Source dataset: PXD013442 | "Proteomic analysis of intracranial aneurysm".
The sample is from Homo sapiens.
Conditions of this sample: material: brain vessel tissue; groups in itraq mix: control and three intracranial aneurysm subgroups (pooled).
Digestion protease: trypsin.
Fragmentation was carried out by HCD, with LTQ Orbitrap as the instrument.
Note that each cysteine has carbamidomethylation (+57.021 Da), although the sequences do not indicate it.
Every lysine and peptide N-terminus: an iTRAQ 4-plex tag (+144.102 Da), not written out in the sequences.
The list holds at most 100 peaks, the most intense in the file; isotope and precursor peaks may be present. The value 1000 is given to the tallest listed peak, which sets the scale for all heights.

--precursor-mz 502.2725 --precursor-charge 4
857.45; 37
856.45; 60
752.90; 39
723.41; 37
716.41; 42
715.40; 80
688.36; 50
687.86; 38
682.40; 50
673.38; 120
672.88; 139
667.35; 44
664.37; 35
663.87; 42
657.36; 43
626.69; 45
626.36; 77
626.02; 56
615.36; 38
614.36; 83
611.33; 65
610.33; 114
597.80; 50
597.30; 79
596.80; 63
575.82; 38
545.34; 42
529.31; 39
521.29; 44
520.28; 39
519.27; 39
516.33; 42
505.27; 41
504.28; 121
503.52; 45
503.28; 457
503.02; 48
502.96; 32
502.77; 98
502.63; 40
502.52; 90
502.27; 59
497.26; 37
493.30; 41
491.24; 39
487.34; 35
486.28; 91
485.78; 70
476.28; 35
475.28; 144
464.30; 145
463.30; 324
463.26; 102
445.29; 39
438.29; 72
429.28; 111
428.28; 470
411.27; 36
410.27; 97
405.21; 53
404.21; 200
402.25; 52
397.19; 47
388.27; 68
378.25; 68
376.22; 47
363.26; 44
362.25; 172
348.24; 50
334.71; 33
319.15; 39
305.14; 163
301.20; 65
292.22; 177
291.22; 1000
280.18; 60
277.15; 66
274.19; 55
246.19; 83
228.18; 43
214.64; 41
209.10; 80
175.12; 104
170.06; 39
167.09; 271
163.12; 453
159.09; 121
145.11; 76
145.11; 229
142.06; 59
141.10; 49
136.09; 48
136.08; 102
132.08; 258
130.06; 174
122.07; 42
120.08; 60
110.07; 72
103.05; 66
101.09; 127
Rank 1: CVVPGQAHAQVTWHK
Confidence: 0.99
Molecular formula: C84[13C]6H140N26[15N]2O22S
Calculated monoisotopic mass: 2005.0560 Da
Explained intensity: 44%
Bonds covered: 10 of 14
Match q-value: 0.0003
Precursor neutral mass: 2005.061 Da
Residues the ladder does not order: V3-G5, Q6-A7, A9-Q10
Fragment ions: Imm-H = 110.07, whole tag = 145.11, Imm-W = 159.09, y(2)++ = 214.64, y(1)-NH3 = 274.19, a(1) = 277.15, y(1) = 291.22, y(1) 13C = 292.22, b(1) = 305.14, a(2) = 376.22, b(2) = 404.21, b(2) 13C = 405.21, y(2)-H2O = 410.27, y(2)-H2O 13C = 411.27, y(2) = 428.28, y(2) 13C = 429.28, y(6)-NH3++ = 463.26, a(3) = 475.28, a(3) 13C = 476.28, internal-PGQAH = 491.24, b(8)++ = 497.26, precursor++++ = 502.27, precursor++++ 13C = 502.52, precursor++++ 13C2 = 502.77, precursor++++ 13C3 = 503.02, y(8)++ = 575.82, b(10)++ = 596.80, b(10)++ 13C = 597.30, b(10)++ 13C2 = 597.80, y(3) = 614.36, y(3) 13C = 615.36, b(5) = 657.36, b(12)-H2O++ = 687.86, b(12)-NH3++ = 688.36, y(4) = 715.40, y(4) 13C = 716.41, b(7) = 856.45, b(7) 13C = 857.45